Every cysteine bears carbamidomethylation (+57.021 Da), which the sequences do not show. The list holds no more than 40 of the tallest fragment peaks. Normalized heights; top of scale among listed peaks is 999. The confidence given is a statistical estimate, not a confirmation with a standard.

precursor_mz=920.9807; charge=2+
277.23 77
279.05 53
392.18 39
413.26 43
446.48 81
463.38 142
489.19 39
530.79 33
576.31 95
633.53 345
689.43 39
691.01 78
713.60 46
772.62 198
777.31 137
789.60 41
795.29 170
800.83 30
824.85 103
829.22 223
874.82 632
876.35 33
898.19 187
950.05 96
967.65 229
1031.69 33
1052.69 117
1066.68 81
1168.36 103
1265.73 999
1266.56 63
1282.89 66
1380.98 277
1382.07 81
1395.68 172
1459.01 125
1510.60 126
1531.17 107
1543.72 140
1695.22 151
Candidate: ALIYDPFM[Oxidation]PFALDIAK [99%]
Elemental formula: C89H133N17O23S | Calculated mass: 1839.9481 Da | Matched intensity: 70% | Neutral mass: 1839.947 Da | Residues the ladder does not order: A1-L2, F7-M8, F10-A11, I14-K16
Marked peaks: {"446.48": "y4", "576.31": "b5", "633.53": "y11++", "691.01": "y12++", "772.62": "y13++", "777.31": "y7", "829.22": "y14++", "874.82": "y8", "876.35": "y15-H2O++", "967.65": "b8", "1168.36": "y10", "1265.73": "y11", "1266.56": "y11 isotope", "1282.89": "b11", "1380.98": "y12", "1382.07": "y12 isotope", "1395.68": "b12", "1510.60": "b13", "1543.72": "y13"}

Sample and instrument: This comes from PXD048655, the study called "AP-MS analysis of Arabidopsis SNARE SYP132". The sample material stems from Arabidopsis thaliana. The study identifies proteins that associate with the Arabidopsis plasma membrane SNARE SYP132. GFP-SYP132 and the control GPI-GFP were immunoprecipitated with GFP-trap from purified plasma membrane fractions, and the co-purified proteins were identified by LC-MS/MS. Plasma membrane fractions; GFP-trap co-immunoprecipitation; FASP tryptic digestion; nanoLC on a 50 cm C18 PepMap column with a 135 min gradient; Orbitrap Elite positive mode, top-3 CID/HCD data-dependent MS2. The sample: material: plasma membrane fraction, GFP-trap co-immunoprecipitate. The protease here was trypsin. Which instrument and fragmentation? LTQ Orbitrap Elite and CID. Fragment masses are of low resolution, good to about 0.5 m/z.